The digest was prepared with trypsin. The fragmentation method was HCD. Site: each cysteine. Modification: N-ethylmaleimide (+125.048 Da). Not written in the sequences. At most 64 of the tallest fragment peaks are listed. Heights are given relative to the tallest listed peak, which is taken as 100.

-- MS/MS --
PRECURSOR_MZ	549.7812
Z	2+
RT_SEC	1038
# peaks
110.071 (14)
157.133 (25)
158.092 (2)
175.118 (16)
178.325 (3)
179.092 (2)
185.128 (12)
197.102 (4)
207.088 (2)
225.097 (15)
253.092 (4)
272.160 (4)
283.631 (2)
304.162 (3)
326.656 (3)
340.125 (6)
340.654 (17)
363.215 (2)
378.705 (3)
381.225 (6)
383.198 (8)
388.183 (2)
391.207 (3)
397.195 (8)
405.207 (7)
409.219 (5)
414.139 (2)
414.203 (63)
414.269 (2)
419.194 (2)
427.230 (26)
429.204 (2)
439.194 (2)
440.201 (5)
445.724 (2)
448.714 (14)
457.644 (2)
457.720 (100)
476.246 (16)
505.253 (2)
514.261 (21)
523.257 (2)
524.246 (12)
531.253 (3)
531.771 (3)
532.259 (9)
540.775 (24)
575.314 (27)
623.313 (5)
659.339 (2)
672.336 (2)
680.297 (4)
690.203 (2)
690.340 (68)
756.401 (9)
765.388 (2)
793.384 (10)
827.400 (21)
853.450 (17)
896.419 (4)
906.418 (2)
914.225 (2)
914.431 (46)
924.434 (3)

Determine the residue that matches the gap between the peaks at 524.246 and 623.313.
A residue mass of 99.068, that of valine (V), matches the observed gap of 99.067.

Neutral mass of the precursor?
1097.548 Da, from (m/z − 1.00728) × 2.

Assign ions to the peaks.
[(175.118, "y1+"), (304.162, "y2+"), (405.207, "y3+"), (476.246, "y4+"), (575.314, "y5+"), (690.340, "y6+"), (827.400, "y7+"), (414.203, "y7++"), (914.431, "y8+"), (457.720, "y8++"), (514.261, "y9++"), (185.128, "b2+"), (272.160, "b3+"), (409.219, "b4+"), (524.246, "b5+"), (623.313, "b6+"), (924.434, "b9+"), (158.092, "y1-NH3+"), (388.183, "y3-NH3+"), (672.336, "y6-H2O+"), (896.419, "y8-H2O+"), (448.714, "y8-H2O++"), (505.253, "y9-H2O++"), (391.207, "b4-H2O+"), (157.133, "a2+"), (381.225, "a4+"), (540.775, "p-H2O++"), (197.102, "internal SH-CO"), (207.088, "internal SH-H2O"), (225.097, "internal SH"), (253.092, "internal HD"), (340.125, "internal SHD"), (439.194, "internal SHDV"), (110.071, "H immonium")]

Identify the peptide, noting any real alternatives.
ALSHDVATER
P(correct): 0.99

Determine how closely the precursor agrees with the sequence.
+1.2 ppm, based on a calculated m/z of 549.7805.

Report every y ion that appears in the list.
y1, y2, y3, y4, y5, y6, y7, y8 and y9.

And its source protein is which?
DNA polymerase epsilon subunit D (AAT19DRAFT_12067, A0A2T0AF65, Rhodotorula toruloides), residues 98 to 107; it is shared, with other genes numbering 3.

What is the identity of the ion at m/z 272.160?
At m/z 272.160 the ion is b3+, which denotes the first 3 residues (ALS), charge 1+.